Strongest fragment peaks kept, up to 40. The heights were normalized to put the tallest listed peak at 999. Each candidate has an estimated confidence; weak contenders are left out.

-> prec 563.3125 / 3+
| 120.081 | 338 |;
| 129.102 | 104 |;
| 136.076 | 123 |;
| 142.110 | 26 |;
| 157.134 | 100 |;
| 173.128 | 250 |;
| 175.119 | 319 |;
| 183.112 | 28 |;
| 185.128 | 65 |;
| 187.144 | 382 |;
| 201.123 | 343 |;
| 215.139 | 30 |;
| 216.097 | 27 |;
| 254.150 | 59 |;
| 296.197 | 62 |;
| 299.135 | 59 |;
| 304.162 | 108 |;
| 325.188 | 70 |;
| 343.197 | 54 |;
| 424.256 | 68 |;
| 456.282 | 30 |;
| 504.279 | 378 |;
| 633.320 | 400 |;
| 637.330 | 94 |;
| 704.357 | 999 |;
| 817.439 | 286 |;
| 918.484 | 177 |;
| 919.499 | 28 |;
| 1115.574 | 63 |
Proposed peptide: LSIAAVSQTLAESLER
Posterior probability: 99%
Modifications: none | Elemental formula: C72H126N20O26 | Calculated monoisotopic mass: 1686.9152 Da | Mass error: +0.3 ppm | Matched intensity: 82% | Cleavages seen: 9 of 15 | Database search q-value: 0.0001 | Species: Pseudomonas putida | Order taken from the database: L1-S2, I3-A5, V6-Q8, S13-L14
Fragment ions: y1 175.119 | y2 304.162 | y4 504.279 | y5 633.320 | y6 704.357 | y7 817.439 | y8 918.484 | b2 201.123 | b5 456.282 | y10-H2O 1115.574 | b2-H2O 183.112 | b3-H2O 296.197 | a2 173.128 | int IA-CO 157.134 | int IA 185.128 | int TL-CO 187.144 | int TL 215.139 | int SQ 216.097 | int QTL-H2O 325.188 | int QTL 343.197

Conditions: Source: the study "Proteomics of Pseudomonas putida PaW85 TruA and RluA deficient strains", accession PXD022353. The sample material stems from Pseudomonas putida KT2440. Recorded for this sample: strain: PaW85 (KT2440 isogenic); material: whole cells; genotype: truA deletion; medium: M9 glucose + casamino acids; time: mid-log phase. The proteins had been digested by trypsin. The instrument was LTQ Orbitrap XL.